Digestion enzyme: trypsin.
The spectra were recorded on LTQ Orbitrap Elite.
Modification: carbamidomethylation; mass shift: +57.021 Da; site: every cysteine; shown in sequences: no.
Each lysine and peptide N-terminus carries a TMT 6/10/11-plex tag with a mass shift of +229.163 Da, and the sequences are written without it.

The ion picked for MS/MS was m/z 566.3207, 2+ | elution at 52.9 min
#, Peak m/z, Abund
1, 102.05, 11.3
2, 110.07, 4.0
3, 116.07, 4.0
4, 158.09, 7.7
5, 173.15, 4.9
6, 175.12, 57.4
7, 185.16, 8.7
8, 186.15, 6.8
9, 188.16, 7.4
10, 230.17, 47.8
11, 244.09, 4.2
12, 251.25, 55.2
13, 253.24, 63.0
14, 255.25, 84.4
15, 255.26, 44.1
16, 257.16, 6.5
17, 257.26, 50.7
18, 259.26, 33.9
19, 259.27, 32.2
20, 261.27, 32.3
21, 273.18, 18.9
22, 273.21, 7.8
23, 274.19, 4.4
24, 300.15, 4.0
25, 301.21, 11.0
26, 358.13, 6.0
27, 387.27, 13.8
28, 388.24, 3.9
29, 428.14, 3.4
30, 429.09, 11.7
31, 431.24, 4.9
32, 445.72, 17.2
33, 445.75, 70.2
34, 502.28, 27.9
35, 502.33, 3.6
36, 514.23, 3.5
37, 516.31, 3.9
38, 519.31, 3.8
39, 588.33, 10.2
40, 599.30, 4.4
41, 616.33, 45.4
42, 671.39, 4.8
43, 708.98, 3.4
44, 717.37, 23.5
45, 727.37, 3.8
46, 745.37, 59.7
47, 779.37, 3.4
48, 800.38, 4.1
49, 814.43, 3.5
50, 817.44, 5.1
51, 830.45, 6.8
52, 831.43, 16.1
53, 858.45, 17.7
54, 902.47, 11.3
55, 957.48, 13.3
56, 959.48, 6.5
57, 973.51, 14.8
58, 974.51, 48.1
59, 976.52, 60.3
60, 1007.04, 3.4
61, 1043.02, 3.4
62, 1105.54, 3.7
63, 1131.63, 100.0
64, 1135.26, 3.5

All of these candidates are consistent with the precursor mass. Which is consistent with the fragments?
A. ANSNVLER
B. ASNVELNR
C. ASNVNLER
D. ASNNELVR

Candidate D.

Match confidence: almost certain
Fragment assignments: {"prec": 1131.63, "b5": 745.37, "y1": 175.12, "intact tag": 230.17, "b4": 616.33, "b3": 502.28, "a5": 717.37, "b6": 858.45, "y7": 831.43, "y3": 387.27, "immonium E": 102.05, "b1": 301.21, "a4": 588.33, "a1": 273.21, "y1-NH3": 158.09, "a6": 830.45, "y2-NH3": 257.16, "int NNE": 358.13, "b4-NH3": 599.30, "y2": 274.19, "b2": 388.24, "y4": 516.31, "b5-H2O": 727.37}